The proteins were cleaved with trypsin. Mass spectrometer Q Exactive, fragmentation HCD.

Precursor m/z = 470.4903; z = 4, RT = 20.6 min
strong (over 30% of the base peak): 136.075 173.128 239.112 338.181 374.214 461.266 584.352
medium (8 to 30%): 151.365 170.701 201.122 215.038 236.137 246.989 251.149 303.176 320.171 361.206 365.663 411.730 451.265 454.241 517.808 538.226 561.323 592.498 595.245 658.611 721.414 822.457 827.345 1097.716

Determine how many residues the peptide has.
Residue count: 18.

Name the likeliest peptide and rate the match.
GN[+0.9840]N[+0.9840]HLGYSLVTHIPAGAR
How sure: probable, 95%

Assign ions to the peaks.
136.075 (immonium Y), 173.128 (int SL-CO), 201.122 (int SL), 236.137 (y5(2+)), 239.112 (int TH), 251.149 (int HL), 303.176 (y3), 320.171 (int VTH-H2O), 338.181 (int VTH), 361.206 (y7(2+)), 374.214 (y4), 411.730 (y8(2+)), 451.265 (int LVTH), 454.241 (y5-NH3), 461.266 (y9(2+)), 517.808 (y10(2+)), 538.226 (b5), 561.323 (y11(2+)), 584.352 (y6), 595.245 (b6), 721.414 (y7), 822.457 (y8)